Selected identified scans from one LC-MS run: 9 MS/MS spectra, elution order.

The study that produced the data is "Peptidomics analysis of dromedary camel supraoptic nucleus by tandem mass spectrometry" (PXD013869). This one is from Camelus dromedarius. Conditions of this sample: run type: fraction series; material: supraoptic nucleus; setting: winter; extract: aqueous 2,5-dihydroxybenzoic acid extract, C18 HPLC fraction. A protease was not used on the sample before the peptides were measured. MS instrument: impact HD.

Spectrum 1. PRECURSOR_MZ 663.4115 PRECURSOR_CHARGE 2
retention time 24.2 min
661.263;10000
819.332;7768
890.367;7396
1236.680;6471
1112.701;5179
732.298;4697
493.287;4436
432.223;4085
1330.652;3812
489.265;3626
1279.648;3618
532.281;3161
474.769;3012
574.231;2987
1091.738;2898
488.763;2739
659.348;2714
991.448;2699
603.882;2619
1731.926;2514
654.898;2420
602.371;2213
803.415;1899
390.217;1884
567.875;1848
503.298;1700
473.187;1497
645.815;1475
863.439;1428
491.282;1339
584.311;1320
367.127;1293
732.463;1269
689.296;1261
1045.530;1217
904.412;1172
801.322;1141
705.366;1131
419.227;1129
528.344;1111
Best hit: NVGPLIIKKKDT
Confidence in the match: fairly confident
Precursor mass error: +0.5 ppm
Species: Camelus dromedarius
Order not shown by the fragments: N1-V2, P4-I6, I7-K8
Ion assignments:
491.282 y4
528.344 y9^2
603.882 b11^2
654.898 precursor-17^2
732.463 y6
1091.738 b10
1112.701 y10

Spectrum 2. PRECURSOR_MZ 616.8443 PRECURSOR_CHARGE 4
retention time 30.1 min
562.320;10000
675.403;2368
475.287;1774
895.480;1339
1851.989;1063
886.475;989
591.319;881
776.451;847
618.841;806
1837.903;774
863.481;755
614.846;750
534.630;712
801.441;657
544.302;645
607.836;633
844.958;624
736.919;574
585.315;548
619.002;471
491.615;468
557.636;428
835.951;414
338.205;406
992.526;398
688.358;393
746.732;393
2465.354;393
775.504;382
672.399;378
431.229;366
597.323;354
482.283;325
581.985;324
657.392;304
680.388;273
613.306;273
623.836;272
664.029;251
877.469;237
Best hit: IISTKKTEKSNIEESTISSQKI
Confidence in the match: fairly confident
Precursor mass error: +2.0 ppm
Species: Camelus dromedarius
Order not shown by the fragments: S3-I12, S19-I22
Ion assignments:
338.205 y6^2
475.287 y4
491.615 b13^3
534.630 b14^3
562.320 y5
597.323 b16^3
657.392 y6-18
664.029 b18^3
672.399 b12^2
675.403 y6
736.919 b13^2
746.732 y20^3
776.451 y7
801.441 b14^2
835.951 b15-18^2
844.958 b15^2
863.481 y8
886.475 b16-18^2
895.480 b16^2
992.526 y9

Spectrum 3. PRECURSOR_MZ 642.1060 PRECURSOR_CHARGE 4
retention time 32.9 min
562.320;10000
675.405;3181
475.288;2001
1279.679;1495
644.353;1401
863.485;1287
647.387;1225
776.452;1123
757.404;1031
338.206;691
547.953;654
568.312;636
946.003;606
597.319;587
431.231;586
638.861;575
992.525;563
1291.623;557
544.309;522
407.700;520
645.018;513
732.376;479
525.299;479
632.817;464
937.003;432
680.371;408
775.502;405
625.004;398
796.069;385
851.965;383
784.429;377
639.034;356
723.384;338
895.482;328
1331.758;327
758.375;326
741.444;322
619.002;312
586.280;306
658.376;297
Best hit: TIISTKKTEKSNIEESTISSQKI
Confidence in the match: fairly confident
Precursor mass error: +1.6 ppm
Species: Camelus dromedarius
Order not shown by the fragments: T1-I2, I3-N12, I13-E14, S20-I23
Ion assignments:
338.206 y6^2
475.288 y4
525.299 b14^3
544.309 y5-18
562.320 y5
568.312 b15^3
597.319 b16^3
658.376 y6-17
675.405 y6
776.452 y7
784.429 y21^3
851.965 b15^2
863.485 y8
895.482 b16^2
937.003 b17-18^2
946.003 b17^2
992.525 y9
1331.758 b12

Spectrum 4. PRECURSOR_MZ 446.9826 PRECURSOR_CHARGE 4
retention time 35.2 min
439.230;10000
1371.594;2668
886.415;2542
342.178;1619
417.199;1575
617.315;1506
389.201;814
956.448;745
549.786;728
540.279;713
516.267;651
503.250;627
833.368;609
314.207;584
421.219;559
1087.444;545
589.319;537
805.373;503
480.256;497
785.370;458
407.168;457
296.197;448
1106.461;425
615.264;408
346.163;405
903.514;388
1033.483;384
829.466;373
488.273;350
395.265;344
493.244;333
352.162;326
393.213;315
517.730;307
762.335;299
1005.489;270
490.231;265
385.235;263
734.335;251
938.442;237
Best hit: LVTVAAHHPGDFTPSVH
Confidence in the match: fairly confident
Precursor mass error: +0.4 ppm
Order not shown by the fragments: L1-T3, V4-H8, P9-D11, S15-H17
Ion assignments:
296.197 b3-18
314.207 b3
342.178 y3
346.163 int. AHH
395.265 b4-18
407.168 int. HPGD
417.199 int. AAHH
421.219 y4-18
439.230 y4
540.279 y5
549.786 b11^2
829.466 b8
938.442 y9-18
956.448 y9

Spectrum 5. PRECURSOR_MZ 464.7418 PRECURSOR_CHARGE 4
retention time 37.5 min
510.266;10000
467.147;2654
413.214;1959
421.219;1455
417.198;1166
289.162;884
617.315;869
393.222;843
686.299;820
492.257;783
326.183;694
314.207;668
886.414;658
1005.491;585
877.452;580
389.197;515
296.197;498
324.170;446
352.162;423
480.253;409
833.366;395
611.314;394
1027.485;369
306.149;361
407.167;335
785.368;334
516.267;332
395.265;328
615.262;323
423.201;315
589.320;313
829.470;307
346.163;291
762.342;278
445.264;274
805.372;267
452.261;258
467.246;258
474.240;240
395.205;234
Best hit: LVTVAAHHPGDFTPSVHA
Confidence in the match: fairly confident
Precursor mass error: +0.2 ppm
Order not shown by the fragments: L1-T3, V4-H8, P9-F12, V16-A18
Ion assignments:
296.197 b3-18
314.207 b3
326.183 y3
346.163 int. AHH
395.205 y4-18
395.265 b4-18
407.167 int. HPGD
413.214 y4
417.198 int. AAHH
421.219 int. PSVH
492.257 y5-18
510.266 y5
611.314 y6
829.470 b8
1027.485 y10

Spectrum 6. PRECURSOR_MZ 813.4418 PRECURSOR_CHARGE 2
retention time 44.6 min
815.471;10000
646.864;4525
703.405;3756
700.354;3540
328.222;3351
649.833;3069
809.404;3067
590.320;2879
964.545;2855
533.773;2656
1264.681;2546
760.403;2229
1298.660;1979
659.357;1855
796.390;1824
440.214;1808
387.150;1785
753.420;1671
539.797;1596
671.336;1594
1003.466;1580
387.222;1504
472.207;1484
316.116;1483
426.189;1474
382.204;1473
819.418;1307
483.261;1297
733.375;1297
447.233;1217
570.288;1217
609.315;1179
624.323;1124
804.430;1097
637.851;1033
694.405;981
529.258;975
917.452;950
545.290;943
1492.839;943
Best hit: LITPSEKSVHSLISD
Confidence in the match: confident
Precursor mass error: +1.1 ppm
Species: Camelus dromedarius
Order not shown by the fragments: P4-V9, H10-S11
Ion assignments:
328.222 b3
529.258 int. PSEKS
590.320 b11^2
646.864 b12^2
649.833 y12^2
671.336 y6
694.405 b13-18^2
700.354 y13^2
703.405 b13^2
804.430 precursor-18^2
1298.660 y12
1492.839 b14

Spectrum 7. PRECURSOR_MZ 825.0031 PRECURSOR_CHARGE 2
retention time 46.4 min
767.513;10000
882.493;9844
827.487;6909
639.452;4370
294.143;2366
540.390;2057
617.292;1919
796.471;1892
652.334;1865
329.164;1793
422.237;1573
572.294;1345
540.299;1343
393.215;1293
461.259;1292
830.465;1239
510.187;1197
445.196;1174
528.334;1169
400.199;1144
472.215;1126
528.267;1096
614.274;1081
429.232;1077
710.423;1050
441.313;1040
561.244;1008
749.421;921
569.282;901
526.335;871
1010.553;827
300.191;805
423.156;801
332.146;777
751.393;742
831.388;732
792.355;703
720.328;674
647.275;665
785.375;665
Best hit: LKKAVVQPPQVTEVL
Confidence in the match: fairly confident
Precursor mass error: -0.4 ppm
Species: Camelus dromedarius
Order not shown by the fragments: L1-A4, P8-V11, T12-L15
Ion assignments:
422.237 int. VQPP
429.232 int. VTEV
441.313 b4
461.259 y4
540.390 b5
639.452 b6
652.334 int. PPQVTE
767.513 b7
882.493 y8
1010.553 y9

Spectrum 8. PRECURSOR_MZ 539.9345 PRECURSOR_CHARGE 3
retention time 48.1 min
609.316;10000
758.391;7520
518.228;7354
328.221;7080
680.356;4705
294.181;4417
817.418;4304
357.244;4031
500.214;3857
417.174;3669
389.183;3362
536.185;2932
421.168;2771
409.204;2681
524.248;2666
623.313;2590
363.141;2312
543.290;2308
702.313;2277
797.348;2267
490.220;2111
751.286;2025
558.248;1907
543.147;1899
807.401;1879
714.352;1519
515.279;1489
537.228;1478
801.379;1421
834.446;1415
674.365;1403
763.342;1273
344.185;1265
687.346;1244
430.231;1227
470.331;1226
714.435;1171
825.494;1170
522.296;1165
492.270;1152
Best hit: PGDFTPSVHASLDKF
Confidence in the match: confident
Precursor mass error: -1.1 ppm
Order not shown by the fragments: P1-F4, P6-S7, K14-F15
Ion assignments:
294.181 y2
389.183 a4
409.204 y3
417.174 b4
421.168 int. GDFT
500.214 b5-18
518.228 b5
522.296 y4
609.316 y5
680.356 y6
702.313 b7
801.379 b8
817.418 y7

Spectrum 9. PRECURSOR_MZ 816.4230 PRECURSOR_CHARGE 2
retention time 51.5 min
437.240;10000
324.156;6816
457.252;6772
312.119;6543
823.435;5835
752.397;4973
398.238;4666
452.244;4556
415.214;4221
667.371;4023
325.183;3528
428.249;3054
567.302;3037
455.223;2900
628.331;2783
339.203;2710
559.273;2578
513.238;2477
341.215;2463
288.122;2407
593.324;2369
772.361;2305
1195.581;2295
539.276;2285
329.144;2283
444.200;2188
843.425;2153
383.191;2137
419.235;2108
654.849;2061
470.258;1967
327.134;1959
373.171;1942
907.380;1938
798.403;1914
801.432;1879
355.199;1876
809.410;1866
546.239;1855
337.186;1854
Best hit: PNIKNNAASEGVLASF
Confidence in the match: fairly confident
Precursor mass error: -0.0 ppm
Species: Camelus dromedarius
Order not shown by the fragments: P1-I3, K4-A7, S9-E10, G11-V12, A14-F16
Ion assignments:
324.156 y3
325.183 b3
341.215 int. GVLA
373.171 int. SEGV
419.235 y4-18
437.240 y4
593.324 y6
654.849 b13^2
752.397 b7
809.410 y8
823.435 b8